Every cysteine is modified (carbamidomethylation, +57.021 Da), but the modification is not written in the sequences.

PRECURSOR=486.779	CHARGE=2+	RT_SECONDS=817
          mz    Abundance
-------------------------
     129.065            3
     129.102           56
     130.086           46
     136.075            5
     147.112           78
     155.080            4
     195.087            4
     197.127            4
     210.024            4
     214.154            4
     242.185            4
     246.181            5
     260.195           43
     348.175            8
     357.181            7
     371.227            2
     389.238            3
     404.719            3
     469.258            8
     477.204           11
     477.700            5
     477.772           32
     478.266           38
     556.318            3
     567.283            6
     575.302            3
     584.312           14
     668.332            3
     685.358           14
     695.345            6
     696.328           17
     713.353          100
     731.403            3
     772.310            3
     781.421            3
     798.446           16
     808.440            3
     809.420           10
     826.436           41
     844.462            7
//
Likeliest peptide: QIRGEELK
ID confidence: 99%
Modified residues: none | Calculated mass: 971.5400 Da | Matched intensity: 87% | Bonds covered: 5 of 7 | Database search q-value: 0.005 | Source protein: Vitellogenin-6 (vit-6, P18948) | Protein positions: 1142-1149 | Neutral mass: 971.543 Da | Peptide ends: one end was not made by the enzyme
Matched peaks:
| m/z | ion |
|---|---|
| 147.112 | y1 |
| 260.195 | y2 |
| 389.238 | y3 |
| 575.302 | y5 |
| 731.403 | y6 |
| 584.312 | b5 |
| 713.353 | b6 |
| 357.181 | b6(2+) |
| 826.436 | b7 |
| 129.102 | y1-18 |
| 130.086 | y1-17 |
| 242.185 | y2-18 |
| 371.227 | y3-18 |
| 567.283 | b5-17 |
| 695.345 | b6-18 |
| 696.328 | b6-17 |
| 348.175 | b6-18(2+) |
| 404.719 | b7-18(2+) |
| 214.154 | a2 |
| 556.318 | a5 |
| 685.358 | a6 |
| 798.446 | a7 |
| 477.772 | parent-18(2+) |
| 478.266 | parent-17(2+) |

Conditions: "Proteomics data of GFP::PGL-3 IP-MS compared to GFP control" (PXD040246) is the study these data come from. Organism: Caenorhabditis elegans. The protein sample was treated with trypsin for digestion. Mass spectrometer: Orbitrap Exploris 480. Fragmentation method: HCD.